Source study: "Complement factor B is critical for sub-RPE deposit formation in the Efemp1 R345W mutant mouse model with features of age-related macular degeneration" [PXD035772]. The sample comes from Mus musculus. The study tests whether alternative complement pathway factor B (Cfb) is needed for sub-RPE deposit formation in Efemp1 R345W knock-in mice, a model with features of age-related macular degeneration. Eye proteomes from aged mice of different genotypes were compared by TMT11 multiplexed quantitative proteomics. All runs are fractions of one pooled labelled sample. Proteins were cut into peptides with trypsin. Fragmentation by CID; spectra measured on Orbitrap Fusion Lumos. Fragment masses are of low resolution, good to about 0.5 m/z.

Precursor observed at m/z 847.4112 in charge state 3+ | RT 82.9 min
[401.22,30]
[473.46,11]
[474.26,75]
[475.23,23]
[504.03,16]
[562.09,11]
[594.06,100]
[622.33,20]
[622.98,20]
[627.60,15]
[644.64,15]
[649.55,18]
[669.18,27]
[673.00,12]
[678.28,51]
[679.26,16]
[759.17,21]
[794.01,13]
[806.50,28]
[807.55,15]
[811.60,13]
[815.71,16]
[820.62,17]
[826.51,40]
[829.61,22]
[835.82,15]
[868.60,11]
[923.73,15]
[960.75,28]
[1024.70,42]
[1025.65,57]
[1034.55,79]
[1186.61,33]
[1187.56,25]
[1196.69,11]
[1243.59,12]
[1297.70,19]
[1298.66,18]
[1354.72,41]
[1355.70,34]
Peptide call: [TMT6plex]-GNPGPTGTIGDTGPP[Oxidation]GLQGM[Oxidation]P[Oxidation]GER
Confidence: 35%
Runners-up: other 65%
Annotated peaks:
401.22	b2
474.26	y4
475.23	y4 13C
594.06	y11^2
622.33	y12^2
649.55	b12^2
673.00	y13^2
678.28	y6
679.26	y6 13C
759.17	y15^2
806.50	y7 or y16-H2O^2
811.60	b16^2
815.71	y16^2
960.75	b19^2
1024.70	b9
1186.61	y11
1187.56	y11 13C
1196.69	b11
1243.59	y12
1297.70	b12
1298.66	b12 13C
1354.72	b13
1355.70	b13 13C